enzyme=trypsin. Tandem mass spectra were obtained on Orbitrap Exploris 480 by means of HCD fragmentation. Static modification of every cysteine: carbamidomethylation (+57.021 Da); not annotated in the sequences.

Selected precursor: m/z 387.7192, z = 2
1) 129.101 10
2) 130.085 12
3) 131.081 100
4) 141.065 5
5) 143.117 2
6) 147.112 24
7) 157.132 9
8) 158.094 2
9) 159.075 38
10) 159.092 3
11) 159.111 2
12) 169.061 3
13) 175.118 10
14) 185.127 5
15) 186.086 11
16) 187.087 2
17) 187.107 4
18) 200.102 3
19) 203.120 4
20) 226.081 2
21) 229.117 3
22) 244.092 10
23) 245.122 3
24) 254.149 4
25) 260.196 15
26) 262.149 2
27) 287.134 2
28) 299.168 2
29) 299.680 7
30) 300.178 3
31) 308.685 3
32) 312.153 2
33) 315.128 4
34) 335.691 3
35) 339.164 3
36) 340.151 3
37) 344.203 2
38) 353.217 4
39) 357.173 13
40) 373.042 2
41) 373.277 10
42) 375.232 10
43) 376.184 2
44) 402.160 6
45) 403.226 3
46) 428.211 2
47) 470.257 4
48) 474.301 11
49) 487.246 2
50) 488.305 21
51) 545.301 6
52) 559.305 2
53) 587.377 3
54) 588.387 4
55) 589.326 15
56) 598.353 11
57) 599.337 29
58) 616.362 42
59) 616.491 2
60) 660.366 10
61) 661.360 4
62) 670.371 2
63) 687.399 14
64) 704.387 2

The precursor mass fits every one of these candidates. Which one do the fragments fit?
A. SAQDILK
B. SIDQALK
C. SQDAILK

(A)
Matched ions (b and y): 11 for A, 4 for B and 6 for C.

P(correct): 0.90
Marked peaks:
131.081: a2
616.362: y5
159.075: b2
599.337: y5-NH3
147.112: y1
488.305: y4
260.196: y2
687.399: y6
357.173: QDI internal
130.085: y1-NH3
598.353: y5-H2O
373.277: y3
244.092: QD internal
129.101: y1-H2O
299.680: y5-H2O++
402.160: b4
141.065: b2-H2O
315.128: AQD internal
470.257: QDIL internal
335.691: y6-NH3++
308.685: y5++
200.102: AQ internal
229.117: DI internal
344.203: y6++
287.134: b3
428.211: AQDI internal
670.371: y6-NH3